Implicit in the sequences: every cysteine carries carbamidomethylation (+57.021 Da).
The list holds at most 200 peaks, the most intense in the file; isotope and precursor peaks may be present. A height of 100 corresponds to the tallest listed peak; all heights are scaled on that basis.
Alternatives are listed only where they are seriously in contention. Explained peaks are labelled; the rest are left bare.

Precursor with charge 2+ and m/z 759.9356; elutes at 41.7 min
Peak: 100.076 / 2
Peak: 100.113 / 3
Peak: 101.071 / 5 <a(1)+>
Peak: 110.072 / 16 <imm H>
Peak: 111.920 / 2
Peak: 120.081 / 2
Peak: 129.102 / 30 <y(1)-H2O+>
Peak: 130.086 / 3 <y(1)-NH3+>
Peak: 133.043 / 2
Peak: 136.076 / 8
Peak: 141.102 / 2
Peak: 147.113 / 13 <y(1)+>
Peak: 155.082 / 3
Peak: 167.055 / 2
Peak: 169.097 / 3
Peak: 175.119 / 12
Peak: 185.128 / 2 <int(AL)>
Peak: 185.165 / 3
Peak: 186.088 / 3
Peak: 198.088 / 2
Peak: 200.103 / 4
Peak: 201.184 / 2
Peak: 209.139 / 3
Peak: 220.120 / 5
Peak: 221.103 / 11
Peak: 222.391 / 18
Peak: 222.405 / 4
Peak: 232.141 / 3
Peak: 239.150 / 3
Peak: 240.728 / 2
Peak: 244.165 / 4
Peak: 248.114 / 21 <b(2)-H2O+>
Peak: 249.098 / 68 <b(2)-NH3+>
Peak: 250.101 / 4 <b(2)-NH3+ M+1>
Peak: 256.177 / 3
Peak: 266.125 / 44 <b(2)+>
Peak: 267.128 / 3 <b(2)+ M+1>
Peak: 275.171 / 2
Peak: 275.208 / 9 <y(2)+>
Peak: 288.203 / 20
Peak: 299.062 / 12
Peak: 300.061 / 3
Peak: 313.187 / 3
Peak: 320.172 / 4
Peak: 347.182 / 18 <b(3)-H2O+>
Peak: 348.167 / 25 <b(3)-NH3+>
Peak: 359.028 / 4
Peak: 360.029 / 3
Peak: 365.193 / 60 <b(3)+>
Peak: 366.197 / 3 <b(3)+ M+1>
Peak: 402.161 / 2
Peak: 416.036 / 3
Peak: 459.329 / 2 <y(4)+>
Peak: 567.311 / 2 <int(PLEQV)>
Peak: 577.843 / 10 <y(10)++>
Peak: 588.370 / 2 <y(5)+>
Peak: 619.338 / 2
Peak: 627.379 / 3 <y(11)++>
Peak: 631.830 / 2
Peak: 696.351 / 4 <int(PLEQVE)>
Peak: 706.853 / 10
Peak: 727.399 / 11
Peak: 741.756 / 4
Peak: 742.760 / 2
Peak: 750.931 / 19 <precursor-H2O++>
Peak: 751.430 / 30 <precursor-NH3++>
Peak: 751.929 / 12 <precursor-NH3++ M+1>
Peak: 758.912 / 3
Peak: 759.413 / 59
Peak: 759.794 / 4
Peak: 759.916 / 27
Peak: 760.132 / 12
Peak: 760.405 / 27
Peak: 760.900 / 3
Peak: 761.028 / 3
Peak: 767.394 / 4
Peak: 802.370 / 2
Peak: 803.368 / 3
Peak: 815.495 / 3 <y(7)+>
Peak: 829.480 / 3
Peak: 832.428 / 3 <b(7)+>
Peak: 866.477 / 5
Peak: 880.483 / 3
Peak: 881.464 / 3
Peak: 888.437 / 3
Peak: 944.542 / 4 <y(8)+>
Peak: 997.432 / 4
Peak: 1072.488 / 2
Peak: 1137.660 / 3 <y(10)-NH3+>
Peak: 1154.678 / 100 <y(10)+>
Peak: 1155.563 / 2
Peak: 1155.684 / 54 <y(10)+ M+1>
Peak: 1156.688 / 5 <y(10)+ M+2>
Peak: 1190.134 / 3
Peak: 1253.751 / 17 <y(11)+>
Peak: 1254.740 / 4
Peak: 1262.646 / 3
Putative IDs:
1. QHVPLEQVEALKK [99%]
Protein match: Uveal autoantigen with coiled-coil domains and ankyrin repeats (UACA, Q9BZF9)
Neutral mass: 1517.857 Da

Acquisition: The material is from Homo sapiens. Conditions of this sample: material: kidney tissue; method: LC-MS/MS, Q Exactive HF. Digestion was done with trypsin. The data were collected using HCD fragmentation.